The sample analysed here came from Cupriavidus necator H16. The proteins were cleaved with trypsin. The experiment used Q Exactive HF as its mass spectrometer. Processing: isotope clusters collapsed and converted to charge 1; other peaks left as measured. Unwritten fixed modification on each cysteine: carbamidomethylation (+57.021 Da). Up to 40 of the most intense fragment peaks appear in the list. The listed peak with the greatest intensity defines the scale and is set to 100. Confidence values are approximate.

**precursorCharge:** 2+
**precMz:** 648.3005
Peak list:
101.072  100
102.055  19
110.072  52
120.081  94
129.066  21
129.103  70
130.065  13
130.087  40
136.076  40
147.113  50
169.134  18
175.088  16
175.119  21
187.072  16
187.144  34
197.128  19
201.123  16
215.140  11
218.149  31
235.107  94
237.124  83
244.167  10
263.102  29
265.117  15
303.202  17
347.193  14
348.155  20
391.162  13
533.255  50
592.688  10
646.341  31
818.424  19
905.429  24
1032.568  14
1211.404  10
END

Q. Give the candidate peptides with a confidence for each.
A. DFQCVIGEEAK
Assignment confidence: 99%

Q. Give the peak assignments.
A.
  147.11 y1+
  218.15 y2+
  347.19 y3+
  533.26 y5+
  646.34 y6+
  905.43 y8+
  263.10 b2+
  391.16 b3+
  129.10 y1-H2O+
  130.09 y1-NH3+
  201.12 y2-NH3+
  235.11 a2+
  187.07 int GE
  101.07 Q immonium
  102.06 E immonium
  120.08 F immonium

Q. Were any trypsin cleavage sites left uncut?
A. The peptide contains none.

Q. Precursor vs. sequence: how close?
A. Taking 648.3005 as the calculated m/z, the error equals +0.1 ppm.

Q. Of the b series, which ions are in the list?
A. b2 and b3.

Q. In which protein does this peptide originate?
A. Tryptophan synthase beta chain (trpB, Q0K8H5), residues 206 to 216.